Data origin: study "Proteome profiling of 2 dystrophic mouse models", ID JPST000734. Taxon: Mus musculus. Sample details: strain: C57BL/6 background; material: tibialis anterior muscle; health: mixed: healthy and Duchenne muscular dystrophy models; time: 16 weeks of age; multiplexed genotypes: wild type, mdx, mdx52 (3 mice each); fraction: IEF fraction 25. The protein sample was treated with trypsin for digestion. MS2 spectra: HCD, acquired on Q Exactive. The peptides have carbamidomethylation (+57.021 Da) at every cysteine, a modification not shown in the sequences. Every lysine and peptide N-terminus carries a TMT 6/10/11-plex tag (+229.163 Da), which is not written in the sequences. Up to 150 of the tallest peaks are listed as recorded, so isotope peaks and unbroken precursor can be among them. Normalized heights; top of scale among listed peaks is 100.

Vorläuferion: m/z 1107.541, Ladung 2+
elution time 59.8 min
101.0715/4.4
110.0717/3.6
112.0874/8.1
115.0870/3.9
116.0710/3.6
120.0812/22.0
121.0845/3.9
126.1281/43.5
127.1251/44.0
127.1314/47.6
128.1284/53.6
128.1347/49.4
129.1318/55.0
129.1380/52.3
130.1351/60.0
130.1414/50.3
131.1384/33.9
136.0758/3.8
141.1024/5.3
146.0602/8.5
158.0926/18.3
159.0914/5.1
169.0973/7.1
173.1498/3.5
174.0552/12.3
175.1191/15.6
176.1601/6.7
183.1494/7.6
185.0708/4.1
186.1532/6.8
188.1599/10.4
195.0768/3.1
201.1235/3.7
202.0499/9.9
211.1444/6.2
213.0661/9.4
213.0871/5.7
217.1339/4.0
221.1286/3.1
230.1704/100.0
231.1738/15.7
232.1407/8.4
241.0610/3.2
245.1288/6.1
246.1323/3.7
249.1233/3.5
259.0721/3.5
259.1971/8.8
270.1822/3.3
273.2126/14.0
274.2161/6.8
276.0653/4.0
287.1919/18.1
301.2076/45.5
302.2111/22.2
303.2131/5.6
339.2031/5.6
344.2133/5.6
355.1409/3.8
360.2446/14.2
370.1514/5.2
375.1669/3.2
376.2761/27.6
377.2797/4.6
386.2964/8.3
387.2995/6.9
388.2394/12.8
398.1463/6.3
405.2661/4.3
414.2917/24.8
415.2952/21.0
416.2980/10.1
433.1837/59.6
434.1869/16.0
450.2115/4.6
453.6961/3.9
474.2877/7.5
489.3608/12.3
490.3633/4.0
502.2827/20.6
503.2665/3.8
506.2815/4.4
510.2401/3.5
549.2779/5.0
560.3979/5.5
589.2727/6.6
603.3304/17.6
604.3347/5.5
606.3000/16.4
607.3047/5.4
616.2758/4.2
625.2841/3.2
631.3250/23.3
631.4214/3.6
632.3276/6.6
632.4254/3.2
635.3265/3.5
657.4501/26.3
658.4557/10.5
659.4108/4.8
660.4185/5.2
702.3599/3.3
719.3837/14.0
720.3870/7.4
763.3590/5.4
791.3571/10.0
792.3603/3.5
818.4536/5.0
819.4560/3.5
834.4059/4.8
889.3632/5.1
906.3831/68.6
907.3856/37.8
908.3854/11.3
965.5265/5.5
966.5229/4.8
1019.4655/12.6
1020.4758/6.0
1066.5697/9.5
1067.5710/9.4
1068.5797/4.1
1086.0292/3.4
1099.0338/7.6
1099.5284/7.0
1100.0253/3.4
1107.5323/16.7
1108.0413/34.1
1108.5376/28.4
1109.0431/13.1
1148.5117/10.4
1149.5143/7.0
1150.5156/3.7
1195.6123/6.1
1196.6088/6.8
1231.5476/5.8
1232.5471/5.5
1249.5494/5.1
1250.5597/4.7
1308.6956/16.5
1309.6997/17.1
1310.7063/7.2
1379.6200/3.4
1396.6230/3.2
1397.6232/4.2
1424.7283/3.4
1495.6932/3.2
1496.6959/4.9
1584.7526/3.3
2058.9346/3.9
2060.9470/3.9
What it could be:
* GTNECDIETFVLGVW(+31.99)GR: 90%
PTMs: dioxidation on W15; Elemental formula: C93[13C]4H149N24[15N]O32S; Intensity explained: 73%; Cleavages seen: 16 of 16; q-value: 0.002; Protein: Tubulointerstitial nephritis antigen-like (Tinagl1, Q99JR5); Species: Mus musculus
Annotation:
ion	m/z
y1	175.1191
y2	232.1407
y3	450.2115
y4	549.2779
y5	606.3000
y6	719.3837
y7	818.4536
y8	965.5265
y9	1066.5697
y10	1195.6123
y11	1308.6956
b1	287.1919
b2	388.2394
b3	502.2827
b4	631.3250
b5	791.3571
b6	906.3831
b7	1019.4655
b8	1148.5117
b9	1249.5494
b10	1396.6230
b11	1495.6932
y1-17	158.0926
y3-17	433.1837
y5-17	589.2727
y6-17	702.3599
b6-17	889.3632
b9-18	1231.5476
a1	259.1971
a2	360.2446
a3	474.2877
a4	603.3304
a5	763.3590
prec-17(2+)	1099.0338
prec(2+)	1107.5323
internal TF-28	221.1286
internal TF	249.1233
internal VLG	270.1822
internal CD	276.0653
internal GVW(+31.99)	375.1669
imm(R-17)	112.0874
imm(F)	120.0812
imm(W)	159.0914
cleaved tag	230.1704
reporter	126.1281
reporter	127.1251
reporter	127.1314
reporter	128.1284
reporter	128.1347
reporter	129.1318
reporter	129.1380
reporter	130.1351
reporter	130.1414
reporter	131.1384
imm(F) 13C	121.0845
cleaved tag 13C	231.1738
y3-17 13C	434.1869
a4 13C	604.3347
y5 13C	607.3047
b4 13C	632.3276
y6 13C	720.3870
b5 13C	792.3603
y7 13C	819.4560
b6 13C	907.3856
b6 13C2	908.3854
y8 13C	966.5229
b7 13C	1020.4758
y9 13C	1067.5710
y9 13C2	1068.5797
prec-17(2+) 13C	1099.5284
prec-17(2+) 13C2	1100.0253
prec(2+) 13C	1108.0413
prec(2+) 13C2	1108.5376
prec(2+) 13C3	1109.0431
b8 13C	1149.5143
b8 13C2	1150.5156
y10 13C	1196.6088
b9-18 13C	1232.5471
b9 13C	1250.5597
y11 13C	1309.6997
y11 13C2	1310.7063
b10 13C	1397.6232
b11 13C	1496.6959